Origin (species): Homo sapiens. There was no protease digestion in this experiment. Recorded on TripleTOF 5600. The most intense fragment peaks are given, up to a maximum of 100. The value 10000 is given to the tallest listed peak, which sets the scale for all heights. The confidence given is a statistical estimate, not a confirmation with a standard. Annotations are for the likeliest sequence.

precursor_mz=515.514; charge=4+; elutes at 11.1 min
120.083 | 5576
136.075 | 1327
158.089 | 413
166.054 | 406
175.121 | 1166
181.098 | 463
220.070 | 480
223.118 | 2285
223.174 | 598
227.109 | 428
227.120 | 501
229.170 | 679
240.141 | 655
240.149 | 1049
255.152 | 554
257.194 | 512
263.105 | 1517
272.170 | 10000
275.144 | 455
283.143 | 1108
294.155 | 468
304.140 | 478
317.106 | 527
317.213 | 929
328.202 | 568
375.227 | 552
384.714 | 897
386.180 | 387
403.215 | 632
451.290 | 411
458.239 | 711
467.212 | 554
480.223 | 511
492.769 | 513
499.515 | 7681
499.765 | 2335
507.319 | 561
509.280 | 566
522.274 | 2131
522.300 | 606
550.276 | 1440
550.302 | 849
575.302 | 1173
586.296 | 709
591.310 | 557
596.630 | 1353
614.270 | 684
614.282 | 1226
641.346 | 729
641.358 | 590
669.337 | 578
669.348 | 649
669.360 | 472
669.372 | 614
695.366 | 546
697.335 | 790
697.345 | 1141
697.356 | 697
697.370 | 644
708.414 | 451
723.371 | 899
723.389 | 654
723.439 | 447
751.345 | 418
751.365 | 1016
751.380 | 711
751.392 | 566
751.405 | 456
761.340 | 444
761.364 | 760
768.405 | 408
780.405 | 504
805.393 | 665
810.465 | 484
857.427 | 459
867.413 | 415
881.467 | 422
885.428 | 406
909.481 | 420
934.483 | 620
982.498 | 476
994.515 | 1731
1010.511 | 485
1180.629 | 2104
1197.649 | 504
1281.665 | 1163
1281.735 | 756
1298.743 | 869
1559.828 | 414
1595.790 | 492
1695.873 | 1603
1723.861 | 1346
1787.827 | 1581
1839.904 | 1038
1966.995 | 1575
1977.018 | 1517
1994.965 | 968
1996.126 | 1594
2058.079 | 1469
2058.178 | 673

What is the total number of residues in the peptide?
Number of residues: 17.

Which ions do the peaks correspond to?
175.121 y1; 272.170 y2; 458.239 y4; 768.405 y7; 384.714 y7^2; 1197.649 y11; 723.389 y13^2; 304.140 b2; 467.212 b3; 614.270 b4; 761.340 b5; 596.630 b15^3; 751.380 y7-NH3; 994.515 y9-NH3; 1180.629 y11-NH3; 1281.665 y12-NH3; 641.346 y12-NH3^2; 240.149 b2-CH4SO; 550.276 b4-CH4SO; 697.345 b5-CH4SO; 885.428 b15-H2O^2; 499.515 precursor-CH4SO^4; 120.083 imm. F; 136.075 imm. Y; 499.765 precursor-CH4SO^4 13C

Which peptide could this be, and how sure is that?
M[+15.9949]RYFFTSVSRPGRGEPR, probability 0.99

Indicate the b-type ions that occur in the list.
b2, b3, b4, b5 and b15.

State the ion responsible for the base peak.
m/z: 272.170 | Ion: y2 | Description: the last 2 residues (PR), charge 1+